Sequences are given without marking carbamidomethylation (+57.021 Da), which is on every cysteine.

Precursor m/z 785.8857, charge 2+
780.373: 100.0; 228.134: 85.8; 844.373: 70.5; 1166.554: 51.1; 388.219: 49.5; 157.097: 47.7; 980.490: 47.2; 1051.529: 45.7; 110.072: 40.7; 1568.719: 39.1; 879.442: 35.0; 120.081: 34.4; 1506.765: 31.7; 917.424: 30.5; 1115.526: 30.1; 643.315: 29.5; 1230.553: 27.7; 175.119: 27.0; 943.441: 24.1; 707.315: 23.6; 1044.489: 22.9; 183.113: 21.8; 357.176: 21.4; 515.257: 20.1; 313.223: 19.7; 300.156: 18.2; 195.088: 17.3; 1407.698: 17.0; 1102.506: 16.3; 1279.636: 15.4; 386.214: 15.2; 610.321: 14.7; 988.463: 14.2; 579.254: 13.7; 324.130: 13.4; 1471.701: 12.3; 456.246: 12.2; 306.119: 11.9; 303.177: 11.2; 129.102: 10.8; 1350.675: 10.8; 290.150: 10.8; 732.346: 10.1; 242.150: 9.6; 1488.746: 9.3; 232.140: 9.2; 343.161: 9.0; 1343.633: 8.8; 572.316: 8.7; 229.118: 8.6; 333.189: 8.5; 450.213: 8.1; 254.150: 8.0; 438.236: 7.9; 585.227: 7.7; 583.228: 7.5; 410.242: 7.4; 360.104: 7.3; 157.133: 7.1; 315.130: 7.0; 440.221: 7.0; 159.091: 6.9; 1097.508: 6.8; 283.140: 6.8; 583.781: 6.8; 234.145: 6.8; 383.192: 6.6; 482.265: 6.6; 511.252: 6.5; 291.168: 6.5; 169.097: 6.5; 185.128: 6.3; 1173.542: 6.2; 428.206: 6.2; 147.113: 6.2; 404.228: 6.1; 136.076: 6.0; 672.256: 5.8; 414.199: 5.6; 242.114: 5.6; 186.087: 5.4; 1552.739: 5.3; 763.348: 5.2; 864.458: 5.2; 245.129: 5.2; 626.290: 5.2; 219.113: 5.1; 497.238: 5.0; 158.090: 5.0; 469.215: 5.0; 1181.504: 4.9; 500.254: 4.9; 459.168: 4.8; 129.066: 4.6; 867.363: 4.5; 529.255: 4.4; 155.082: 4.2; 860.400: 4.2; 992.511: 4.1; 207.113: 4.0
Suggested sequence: VGALDATVHQEM(+15.99)AGR
Confidence: secure, 99%
Chemical formula: C64H107N21O23S
Monoisotopic mass: 1569.7569 Da
Bonds covered: 14 of 14
Identified fragments: 175.12 y1, 232.14 y2, 303.18 y3, 450.21 y4, 579.25 y5, 707.32 y6, 844.37 y7, 943.44 y8, 1044.49 y9, 1115.53 y10, 1230.55 y11, 1343.63 y12, 1471.70 y14, 157.10 b2, 228.13 b3, 456.25 b5, 864.46 b9, 992.51 b10, 158.09 y1-NH3, 386.21 y4-CH4SO, 515.26 y5-CH4SO, 643.32 y6-CH4SO, 780.37 y7-CH4SO, 879.44 y8-CH4SO, 980.49 y9-CH4SO, 1051.53 y10-CH4SO, 1097.51 y10-H2O, 1166.55 y11-CH4SO, 1279.64 y12-CH4SO, 1350.68 y13-CH4SO, 1407.70 y14-CH4SO, 438.24 b5-H2O, 610.32 b7-H2O, 626.29 b12-NH3²⁺, 129.10 a2, 242.15 int. GAL, 300.16 int. ALD, 357.18 int. GALD, 110.07 immonium H

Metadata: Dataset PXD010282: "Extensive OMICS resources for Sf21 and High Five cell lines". Organisms in this study: Spodoptera frugiperda and Trichoplusia ni. Conditions of this sample: strain: Sf21; material: cells; extract: tryptic peptides, high pH reversed-phase prefractionated; method: MaxQuant Andromeda peak list, HCD FTMS. The digestion used trypsin. These are deconvoluted peaks, so an ion of higher charge, the precursor included, can appear at its 1+ m/z.